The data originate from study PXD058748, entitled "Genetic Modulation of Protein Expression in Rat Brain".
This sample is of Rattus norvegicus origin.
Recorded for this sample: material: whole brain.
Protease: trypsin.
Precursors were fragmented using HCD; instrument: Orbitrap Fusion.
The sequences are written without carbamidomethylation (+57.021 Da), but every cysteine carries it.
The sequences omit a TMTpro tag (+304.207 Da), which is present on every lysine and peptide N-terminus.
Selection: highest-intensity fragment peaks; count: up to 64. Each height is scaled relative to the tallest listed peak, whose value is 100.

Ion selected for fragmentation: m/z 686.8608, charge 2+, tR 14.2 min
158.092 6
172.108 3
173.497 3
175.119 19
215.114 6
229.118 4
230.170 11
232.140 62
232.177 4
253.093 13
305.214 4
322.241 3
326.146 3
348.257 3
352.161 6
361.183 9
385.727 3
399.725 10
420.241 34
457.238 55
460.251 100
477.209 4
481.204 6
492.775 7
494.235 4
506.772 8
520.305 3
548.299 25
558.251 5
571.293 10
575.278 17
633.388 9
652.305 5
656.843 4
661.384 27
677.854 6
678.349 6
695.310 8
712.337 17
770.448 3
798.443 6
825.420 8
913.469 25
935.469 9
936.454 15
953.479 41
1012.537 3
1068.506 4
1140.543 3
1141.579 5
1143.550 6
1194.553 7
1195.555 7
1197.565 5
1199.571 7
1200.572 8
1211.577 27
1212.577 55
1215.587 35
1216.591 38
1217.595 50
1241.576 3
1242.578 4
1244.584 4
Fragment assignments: 460.251 (y4) | 232.140 (y2) | 457.238 (b5²⁺) | 953.479 (y8) | 420.241 (b1) | 661.384 (b3) | 548.299 (b2) | 913.469 (b5) | 175.119 (y1) | 575.278 (y5) | 712.337 (y6) | 936.454 (y8-NH3) | 253.093 (internal HD) | 571.293 (b7²⁺) | 399.725 (b4²⁺) | 633.388 (a3) | 361.183 (y3) | 935.469 (y8-H2O) | 506.772 (b6²⁺) | 825.420 (y7) | 695.310 (y6-NH3) | 215.114 (y2-NH3) | 158.092 (y1-NH3) | 798.443 (b4) | 678.349 (precursor-NH3²⁺) | 481.204 (internal HDVE) | 677.854 (precursor-H2O²⁺) | 352.161 (internal HDV) | 558.251 (y5-NH3) | 1141.579 (b7) | 494.235 (internal QIHD) | 305.214 (cleaved tag) | 229.118 (internal VE) | 520.305 (a2) | 770.448 (a4) | 1012.537 (b6)
Putative peptide: DQIHDVEGR
Estimated confidence: confident
Other candidates: none found
Explained intensity: 65%; Bond coverage: 8 of 8; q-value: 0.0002; Protein: Leucine-rich repeat flightless-interacting protein 2 (Lrrfip2, A0A8I5ZUL9); Organism: Rattus norvegicus; Neutral mass: 1371.707 Da; Order not fixed by the main ion series: none